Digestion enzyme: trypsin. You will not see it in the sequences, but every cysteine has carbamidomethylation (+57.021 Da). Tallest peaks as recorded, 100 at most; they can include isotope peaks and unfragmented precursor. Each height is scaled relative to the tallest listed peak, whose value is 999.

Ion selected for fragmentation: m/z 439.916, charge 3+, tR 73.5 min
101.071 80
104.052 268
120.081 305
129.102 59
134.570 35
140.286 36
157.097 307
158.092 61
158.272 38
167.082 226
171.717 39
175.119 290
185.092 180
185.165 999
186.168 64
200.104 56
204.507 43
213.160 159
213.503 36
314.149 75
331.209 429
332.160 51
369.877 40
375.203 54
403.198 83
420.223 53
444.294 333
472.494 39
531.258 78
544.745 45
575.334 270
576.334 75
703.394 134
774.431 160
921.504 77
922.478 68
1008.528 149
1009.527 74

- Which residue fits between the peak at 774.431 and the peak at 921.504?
  Observed difference: 147.073. Matching residue: phenylalanine (F). Residue mass: 147.068.

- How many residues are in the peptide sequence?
  It contains 12 residues.

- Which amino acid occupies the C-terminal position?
  R, arginine.

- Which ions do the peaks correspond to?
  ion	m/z
immonium Q	101.071
immonium M	104.052
immonium F	120.081
int. GV-CO	129.102
int. GV	157.097
y1-NH3+	158.092
int. PS-H2O	167.082
y1+	175.119
int. PS	185.092
a2+	185.165
a2+ iso1	186.168
int. AQ	200.104
b2+	213.160
int. PSF-H2O	314.149
y3+	331.209
int. PSF	332.160
int. PSFA	403.198
y4+	444.294
int. PSFAQ	531.258
y5+	575.334
y5+ iso1	576.334
y6+	703.394
y7+	774.431
y8+	921.504
y9+	1008.528
y9+ iso1	1009.527

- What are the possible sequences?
  VIPSFAQMLGVR
Estimated probability: 99%
Other candidates: none

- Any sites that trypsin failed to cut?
  No.

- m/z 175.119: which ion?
  That peak, m/z 175.119, is y1+: the last residue (R), charge 1+.

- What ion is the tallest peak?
  m/z 185.165: a2+, the first 2 residues (VI), charge 1+, minus CO.

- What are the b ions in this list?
  b2.